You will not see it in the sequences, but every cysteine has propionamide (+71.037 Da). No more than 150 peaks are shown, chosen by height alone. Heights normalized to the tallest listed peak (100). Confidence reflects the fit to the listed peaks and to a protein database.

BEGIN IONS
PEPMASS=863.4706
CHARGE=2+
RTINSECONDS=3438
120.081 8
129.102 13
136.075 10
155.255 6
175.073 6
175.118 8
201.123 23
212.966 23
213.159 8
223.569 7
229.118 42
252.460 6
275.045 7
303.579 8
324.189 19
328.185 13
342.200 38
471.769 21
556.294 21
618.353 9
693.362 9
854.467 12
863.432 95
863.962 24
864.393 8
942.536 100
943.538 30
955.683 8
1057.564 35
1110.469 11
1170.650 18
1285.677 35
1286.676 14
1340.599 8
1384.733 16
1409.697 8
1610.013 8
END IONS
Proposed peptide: EVLVDIDPQVSDKLR
Conf.: 99%
Lower-ranked matches: nothing close
Molecular formula: C75H128N20O26; Theoretical neutral mass: 1724.9309 Da; Error: -2.4 ppm; Bond coverage: 8 of 14; Protein match: Protein arginine methyltransferase NDUFAF7, mitochondrial (NDUFAF7, Q2KHV5); Location: 235-249; Organism: Bos taurus; Precursor neutral mass: 1724.927 Da
Fragment assignments:
- 942.54: y8
- 229.12: b2
- 342.20: b3
- 1057.56: y9
- 1285.68: y11
- 943.54: y8 isotope
- 201.12: a2
- 556.29: b5
- 471.77: y8++
- 324.19: b3-H2O
- 1170.65: y10
- 1384.73: y12
- 1286.68: y11 isotope
- 328.19: internal LVD
- 854.47: precursor-H2O++
- 618.35: y5
- 213.16: internal VL
- 175.12: y1

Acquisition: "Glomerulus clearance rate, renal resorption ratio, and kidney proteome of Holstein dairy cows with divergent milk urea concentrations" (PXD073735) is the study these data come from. Taxon: Bos taurus. Recorded for this sample: strain: German Holstein; material: kidney cortex and medulla; medium: total mixed ration, 15% crude protein. Proteins were digested with trypsin. Acquisition was done on Q Exactive HF.